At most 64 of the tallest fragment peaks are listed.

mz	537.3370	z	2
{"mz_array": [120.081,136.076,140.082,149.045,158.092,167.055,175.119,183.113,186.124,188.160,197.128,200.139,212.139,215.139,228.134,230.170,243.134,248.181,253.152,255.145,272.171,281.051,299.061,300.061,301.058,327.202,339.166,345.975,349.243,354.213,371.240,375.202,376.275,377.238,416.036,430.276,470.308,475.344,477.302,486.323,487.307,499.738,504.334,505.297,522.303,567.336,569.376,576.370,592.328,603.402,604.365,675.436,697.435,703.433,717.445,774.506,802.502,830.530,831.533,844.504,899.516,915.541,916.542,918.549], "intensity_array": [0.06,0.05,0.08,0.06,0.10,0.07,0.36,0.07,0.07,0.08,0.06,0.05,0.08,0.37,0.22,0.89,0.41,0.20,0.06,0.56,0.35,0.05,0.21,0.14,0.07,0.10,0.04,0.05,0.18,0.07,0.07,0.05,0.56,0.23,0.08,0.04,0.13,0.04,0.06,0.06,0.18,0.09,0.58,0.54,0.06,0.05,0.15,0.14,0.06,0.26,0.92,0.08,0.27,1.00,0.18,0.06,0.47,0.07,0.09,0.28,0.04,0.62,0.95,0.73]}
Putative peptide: [TMT6plex]-FQVVVPR
Certainty: very high
Modified residues: a TMT 6/10/11-plex tag on the N-terminus
Molecular formula: C48[13C]4H85N12[15N]O11
Theoretical neutral mass: 1072.6596 Da
Share of listed intensity explained: 47%
Bonds covered: 6 of 6
Source protein: asparagine--tRNA ligase (AsnRS-m, Q7JZR5)
Location: 56-62
Organism: Drosophila melanogaster
Observed mass: 1072.659 Da
Order not shown by the fragments: none
Ion assignments: 703.433 b4; 604.365 b3; 230.170 intact tag; 255.145 y2-NH3; 505.297 b2; 802.502 b5; 175.119 y1; 272.171 y2; 697.435 y6; 377.238 b1; 349.243 a1; 569.376 y5; 576.370 a3; 470.308 y4; 158.092 y1-NH3; 327.202 int(QVV); 675.436 a4; 371.240 y3; 354.213 y3-NH3; 120.081 F immonium; 774.506 a5; 477.302 a2

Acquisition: Organism: Drosophila melanogaster. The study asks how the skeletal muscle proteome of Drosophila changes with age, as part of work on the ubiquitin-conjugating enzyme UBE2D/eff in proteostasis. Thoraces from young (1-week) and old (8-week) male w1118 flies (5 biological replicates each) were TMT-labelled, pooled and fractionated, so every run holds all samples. Sample details: run type: fraction series; strain: w1118; material: thorax (skeletal muscle), male; mixed conditions: age 1 week and 8 weeks; fraction: 8. The proteins had been digested by trypsin. Run on Orbitrap Fusion, fragmented with HCD.